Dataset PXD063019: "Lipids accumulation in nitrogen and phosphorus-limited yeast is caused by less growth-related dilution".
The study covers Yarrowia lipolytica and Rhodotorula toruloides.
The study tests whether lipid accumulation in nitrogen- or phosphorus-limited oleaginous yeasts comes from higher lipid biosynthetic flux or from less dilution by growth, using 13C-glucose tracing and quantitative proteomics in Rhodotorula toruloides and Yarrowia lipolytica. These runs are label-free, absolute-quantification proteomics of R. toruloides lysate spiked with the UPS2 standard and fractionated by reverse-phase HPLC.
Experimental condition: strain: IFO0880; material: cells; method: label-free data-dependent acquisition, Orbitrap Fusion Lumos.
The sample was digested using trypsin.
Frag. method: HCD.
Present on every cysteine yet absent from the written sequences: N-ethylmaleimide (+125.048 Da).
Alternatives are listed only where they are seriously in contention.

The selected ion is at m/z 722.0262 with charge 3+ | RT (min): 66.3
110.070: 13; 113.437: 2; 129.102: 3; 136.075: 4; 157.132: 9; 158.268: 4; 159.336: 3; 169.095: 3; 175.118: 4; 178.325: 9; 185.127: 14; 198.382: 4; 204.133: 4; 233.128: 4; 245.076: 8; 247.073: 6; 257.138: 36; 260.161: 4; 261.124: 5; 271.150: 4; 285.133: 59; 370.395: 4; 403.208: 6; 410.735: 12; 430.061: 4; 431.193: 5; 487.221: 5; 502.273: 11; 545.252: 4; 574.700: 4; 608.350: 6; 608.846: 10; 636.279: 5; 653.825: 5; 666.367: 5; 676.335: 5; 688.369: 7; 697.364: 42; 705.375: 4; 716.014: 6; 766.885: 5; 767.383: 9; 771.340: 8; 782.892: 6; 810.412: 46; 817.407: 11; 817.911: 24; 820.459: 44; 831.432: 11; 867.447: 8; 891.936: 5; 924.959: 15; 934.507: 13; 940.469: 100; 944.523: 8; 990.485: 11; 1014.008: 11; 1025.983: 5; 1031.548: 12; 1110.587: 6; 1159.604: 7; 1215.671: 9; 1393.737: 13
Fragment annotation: y1 +R at 175.118 | y3 +MP at 403.208 | y4 +V at 502.273 | y7 +SEL at 831.432 | y8 +L at 944.523 | y9 +S at 1031.548 | y10 +Q at 1159.604 | y12 +PH at 1393.737 | y12++ at 697.364 | y14++ +PE at 810.412 | y15++ +Y at 891.936 | y16++ +P at 940.469 | y17++ +F at 1014.008 | y17+++ at 676.335 | b2 +HF at 285.133 | b4 +PY at 545.252 | b6 +PE at 771.340 | y12-H2O++ at 688.369 | a2 at 257.138 | precursor-H2O+++ at 716.014 | int PY-CO at 233.128 | int PY at 261.124 | int PYPE at 487.221 | imm H at 110.070 | imm Y at 136.075
Interpretation: HFPYPEPHQSLSELVMPR, near certain
Calculated monoisotopic mass: 2163.0571 Da
Error: -0.2 ppm
Intensity explained: 58%
Bond coverage: 12 of 17
Measured neutral mass: 2163.057 Da